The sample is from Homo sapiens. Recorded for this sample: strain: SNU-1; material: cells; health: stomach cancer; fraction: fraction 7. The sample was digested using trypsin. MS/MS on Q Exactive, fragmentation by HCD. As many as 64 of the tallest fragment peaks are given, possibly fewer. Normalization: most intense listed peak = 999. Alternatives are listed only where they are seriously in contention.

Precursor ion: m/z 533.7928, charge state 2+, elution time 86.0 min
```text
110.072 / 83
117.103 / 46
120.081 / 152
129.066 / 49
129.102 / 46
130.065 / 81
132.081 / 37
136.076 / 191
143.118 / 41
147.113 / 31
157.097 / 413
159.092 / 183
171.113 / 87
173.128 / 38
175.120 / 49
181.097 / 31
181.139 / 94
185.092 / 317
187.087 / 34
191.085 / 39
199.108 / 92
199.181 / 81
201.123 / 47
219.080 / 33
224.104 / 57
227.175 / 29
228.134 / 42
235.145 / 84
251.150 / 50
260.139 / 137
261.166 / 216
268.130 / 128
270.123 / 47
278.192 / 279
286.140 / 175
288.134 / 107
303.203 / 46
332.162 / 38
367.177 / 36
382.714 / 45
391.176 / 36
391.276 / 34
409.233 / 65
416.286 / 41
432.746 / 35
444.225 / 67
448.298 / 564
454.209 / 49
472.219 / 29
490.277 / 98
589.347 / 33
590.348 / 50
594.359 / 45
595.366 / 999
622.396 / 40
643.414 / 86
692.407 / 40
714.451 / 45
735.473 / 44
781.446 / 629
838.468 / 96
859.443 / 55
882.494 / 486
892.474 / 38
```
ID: SPTWFGIPR[Label:13C(6)]
Est. probability: 0.99
Could also be: n/a
Modifications: a heavy SILAC label on R9
Calculated mass: 1065.5703 Da
Error: +0.7 ppm
Intensity explained: 74%
Bond coverage: 8 of 8
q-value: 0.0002
Protein match: General transcription factor II-I (GTF2I, P78347)
Location: 620-628
Protein's organism: Homo sapiens
Precursor neutral mass: 1065.571 Da
Peak assignments: 120.081 (imm F), 143.118 (internal GI-CO), 157.097 (a2), 159.092 (imm W), 171.113 (internal GI), 181.097 (internal PT-H2O), 181.139 (y1), 185.092 (b2), 199.108 (internal PT), 260.139 (internal TW-CO), 261.166 (y2-NH3), 268.130 (b3-H2O), 270.123 (internal TW-H2O), 278.192 (y2), 286.140 (b3), 288.134 (internal TW), 382.714 (y6-NH3 2+), 391.176 (internal WFG), 391.276 (y3), 432.746 (y7-H2O 2+), 444.225 (a4), 448.298 (y4), 454.209 (b4-H2O), 472.219 (b4), 490.277 (y8 2+), 595.366 (y5), 781.446 (y6), 882.494 (y7)